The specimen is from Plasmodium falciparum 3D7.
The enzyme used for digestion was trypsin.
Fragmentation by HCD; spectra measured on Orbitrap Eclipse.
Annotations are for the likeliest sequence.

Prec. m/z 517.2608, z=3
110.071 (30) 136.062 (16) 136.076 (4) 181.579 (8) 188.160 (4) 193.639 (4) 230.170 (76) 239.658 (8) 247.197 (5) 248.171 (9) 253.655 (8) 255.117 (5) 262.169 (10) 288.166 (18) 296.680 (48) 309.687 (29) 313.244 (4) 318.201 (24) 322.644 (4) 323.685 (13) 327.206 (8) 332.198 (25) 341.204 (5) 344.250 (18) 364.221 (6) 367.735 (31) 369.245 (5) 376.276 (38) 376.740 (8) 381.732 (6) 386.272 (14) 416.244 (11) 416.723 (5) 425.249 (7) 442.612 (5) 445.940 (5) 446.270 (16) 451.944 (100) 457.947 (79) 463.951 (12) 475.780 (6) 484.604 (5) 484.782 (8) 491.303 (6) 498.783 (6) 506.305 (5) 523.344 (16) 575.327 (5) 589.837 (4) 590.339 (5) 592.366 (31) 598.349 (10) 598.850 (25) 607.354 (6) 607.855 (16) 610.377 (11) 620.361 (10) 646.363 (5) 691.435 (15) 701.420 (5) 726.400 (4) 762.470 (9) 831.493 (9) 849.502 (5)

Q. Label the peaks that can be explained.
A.
376.276,y1 +K[TMT6plex]
523.344,y2 +F
386.272,b1 +[TMT6plex]-R
193.639,b1++
262.169,b2++ +H
592.366,y3-H3PO4
691.435,y4-H3PO4
506.305,b2-NH3
253.655,b2-NH3++
296.680,b3-H3PO4++
332.198,b4-H3PO4++
381.732,b5-H3PO4++
484.604,p-H3PO4+++
110.071,imm H
230.170,cleaved tag

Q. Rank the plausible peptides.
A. [TMT6plex]-RHS[Phospho]AVS[Phospho]FK[TMT6plex], probability 99%

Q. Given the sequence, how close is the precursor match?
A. The error is -1.0 ppm, given a calculated m/z of 517.2613.

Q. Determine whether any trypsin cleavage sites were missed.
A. The missed-cleavage count is 1, with no cut after R1.

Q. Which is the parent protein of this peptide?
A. Guanylate cyclase alpha (GCalpha, Q8IHY1), residues 1457 to 1464.